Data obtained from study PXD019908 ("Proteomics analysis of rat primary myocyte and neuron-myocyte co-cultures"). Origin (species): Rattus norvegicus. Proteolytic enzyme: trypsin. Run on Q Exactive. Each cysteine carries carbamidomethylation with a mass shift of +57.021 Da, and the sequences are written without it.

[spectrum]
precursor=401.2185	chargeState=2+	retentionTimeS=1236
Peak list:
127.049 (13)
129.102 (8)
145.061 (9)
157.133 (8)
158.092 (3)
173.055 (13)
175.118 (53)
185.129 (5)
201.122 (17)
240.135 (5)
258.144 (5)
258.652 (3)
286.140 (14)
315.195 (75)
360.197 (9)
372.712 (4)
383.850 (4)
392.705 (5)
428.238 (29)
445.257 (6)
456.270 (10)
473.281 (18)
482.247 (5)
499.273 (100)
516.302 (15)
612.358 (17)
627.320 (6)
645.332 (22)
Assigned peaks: 145.06 -> a2; 157.13 -> int(IA-28); 158.09 -> y1-17; 173.06 -> b2; 175.12 -> y1; 185.13 -> int(IA); 258.14 -> a3; 258.65 -> y4^2+; 286.14 -> b3; 315.20 -> y5^2+; 372.71 -> y6^2+; 392.71 -> p-17^2+; 428.24 -> y3-17; 445.26 -> y3; 499.27 -> y4-17; 516.30 -> y4; 612.36 -> y5-17; 627.32 -> b6
Plausible peptides:
1. GDIANRR - 98%
Formula: C31H56N14O11; Theoretical neutral mass: 800.4253 Da; Precursor mass error: -3.6 ppm; Share of listed intensity explained: 77%; Backbone bonds with an ion: 5 of 6; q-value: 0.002; Neutral mass: 800.422 Da; Order not shown by the fragments: N5-R6